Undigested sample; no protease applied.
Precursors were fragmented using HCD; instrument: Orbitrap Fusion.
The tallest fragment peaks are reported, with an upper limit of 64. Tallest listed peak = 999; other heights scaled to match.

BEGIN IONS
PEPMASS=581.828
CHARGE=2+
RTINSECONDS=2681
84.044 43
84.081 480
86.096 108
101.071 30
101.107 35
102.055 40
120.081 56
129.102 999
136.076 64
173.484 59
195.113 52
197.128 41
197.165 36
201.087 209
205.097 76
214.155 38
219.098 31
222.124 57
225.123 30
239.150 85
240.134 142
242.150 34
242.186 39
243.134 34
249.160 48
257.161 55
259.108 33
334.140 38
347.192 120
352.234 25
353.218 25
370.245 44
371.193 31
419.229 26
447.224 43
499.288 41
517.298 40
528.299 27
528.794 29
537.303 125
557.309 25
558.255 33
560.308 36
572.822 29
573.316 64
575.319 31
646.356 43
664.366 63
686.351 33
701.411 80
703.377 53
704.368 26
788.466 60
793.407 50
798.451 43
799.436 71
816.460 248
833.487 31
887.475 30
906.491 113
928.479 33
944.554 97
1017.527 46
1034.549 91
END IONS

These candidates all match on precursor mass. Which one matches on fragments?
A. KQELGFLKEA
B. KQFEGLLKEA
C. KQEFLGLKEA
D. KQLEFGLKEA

Answer: D, KQLEFGLKEA. Count the b and y ions that match: 11 for A, 9 for B, 11 for C and 15 for D.

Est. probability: 99%
Matched peaks:
- 84.044: immonium E-H2O
- 84.081: immonium K-NH3
- 86.096: immonium L/I
- 101.071: immonium Q
- 101.107: a(1)
- 102.055: immonium E
- 120.081: immonium F
- 201.087: y(2)-H2O
- 205.097: int. FG
- 214.155: int. QL-CO
- 219.098: y(2)
- 225.123: int. LE-H2O
- 239.150: b(2)-H2O
- 240.134: b(2)-NH3
- 242.150: int. QL
- 242.186: int. LK
- 243.134: int. LE
- 257.161: b(2)
- 334.140: int. EFG
- 347.192: y(3)
- 352.234: b(3)-H2O
- 353.218: b(3)-NH3
- 370.245: b(3)
- 371.193: int. QLE
- 447.224: int. LEFG
- 499.288: b(4)
- 517.298: y(5)
- 528.299: b(9)-H2O²⁺
- 528.794: b(9)-NH3²⁺
- 537.303: b(9)²⁺
- 572.822: precursor-H2O²⁺
- 573.316: precursor-NH3²⁺
- 646.356: b(5)
- 664.366: y(6)
- 686.351: b(6)-NH3
- 703.377: b(6)
- 788.466: a(7)
- 793.407: y(7)
- 798.451: b(7)-H2O
- 799.436: b(7)-NH3
- 816.460: b(7)
- 906.491: y(8)
- 944.554: b(8)
- 1017.527: y(9)-NH3
- 1034.549: y(9)